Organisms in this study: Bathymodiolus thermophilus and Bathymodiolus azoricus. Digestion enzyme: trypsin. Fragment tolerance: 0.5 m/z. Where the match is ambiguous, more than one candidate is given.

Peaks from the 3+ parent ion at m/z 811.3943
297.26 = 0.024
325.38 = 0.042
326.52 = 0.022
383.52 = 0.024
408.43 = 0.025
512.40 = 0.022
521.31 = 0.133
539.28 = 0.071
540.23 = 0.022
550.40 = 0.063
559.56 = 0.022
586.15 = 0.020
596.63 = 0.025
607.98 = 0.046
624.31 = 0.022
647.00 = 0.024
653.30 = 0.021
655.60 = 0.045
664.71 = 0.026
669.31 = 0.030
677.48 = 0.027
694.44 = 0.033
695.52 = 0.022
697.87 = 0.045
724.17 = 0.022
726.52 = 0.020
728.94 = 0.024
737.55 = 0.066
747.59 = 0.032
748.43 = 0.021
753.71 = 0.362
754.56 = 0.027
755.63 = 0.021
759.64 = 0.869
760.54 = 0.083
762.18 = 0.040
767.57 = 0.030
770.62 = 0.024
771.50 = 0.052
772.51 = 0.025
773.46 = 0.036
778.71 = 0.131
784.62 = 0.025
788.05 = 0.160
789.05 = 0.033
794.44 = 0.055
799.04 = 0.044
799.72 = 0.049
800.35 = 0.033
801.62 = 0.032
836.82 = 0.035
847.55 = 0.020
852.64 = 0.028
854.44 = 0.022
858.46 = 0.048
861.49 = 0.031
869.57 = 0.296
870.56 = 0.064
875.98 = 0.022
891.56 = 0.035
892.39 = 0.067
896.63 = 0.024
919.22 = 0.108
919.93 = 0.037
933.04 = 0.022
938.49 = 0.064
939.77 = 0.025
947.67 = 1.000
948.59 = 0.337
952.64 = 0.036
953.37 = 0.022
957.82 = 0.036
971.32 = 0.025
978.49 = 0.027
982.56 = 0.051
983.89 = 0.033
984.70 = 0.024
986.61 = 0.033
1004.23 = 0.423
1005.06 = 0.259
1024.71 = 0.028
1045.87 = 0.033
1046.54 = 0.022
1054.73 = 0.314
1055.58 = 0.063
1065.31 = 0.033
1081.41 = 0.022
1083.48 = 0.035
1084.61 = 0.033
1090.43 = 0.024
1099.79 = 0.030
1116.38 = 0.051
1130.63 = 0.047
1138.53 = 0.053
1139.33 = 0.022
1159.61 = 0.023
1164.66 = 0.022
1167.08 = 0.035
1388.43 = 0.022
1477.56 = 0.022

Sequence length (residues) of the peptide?
The peptide has 25 residues.

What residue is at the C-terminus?
Lysine (K)

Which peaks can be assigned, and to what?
{"b6-H2O": 521.31, "b6": 539.28, "b6 isotope": 540.23, "y23+++": 759.64, "y24+++ or y16-H2O++": 778.71, "y16++": 788.05, "b9": 858.46, "y17++": 869.57, "y9": 891.56, "y18++": 919.22, "y19++": 947.67, "y20++": 1004.23, "b11": 1046.54, "y21++": 1054.73, "y24++": 1167.08}

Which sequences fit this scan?
VGPATLGVYTSGDDAHSTNVNASAK (firm)

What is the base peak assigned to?
That's y19++ at m/z 947.67, in other words the last 19 residues (GVYTSGDDAHSTNVNASAK), charge 2+.

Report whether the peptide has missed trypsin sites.
No missed cleavages.

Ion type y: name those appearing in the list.
y9, y16, y17, y18, y19, y20, y21, y23 and y24.

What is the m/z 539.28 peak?
The peak at m/z 539.28 is b6: the first 6 residues (VGPATL), charge 1+.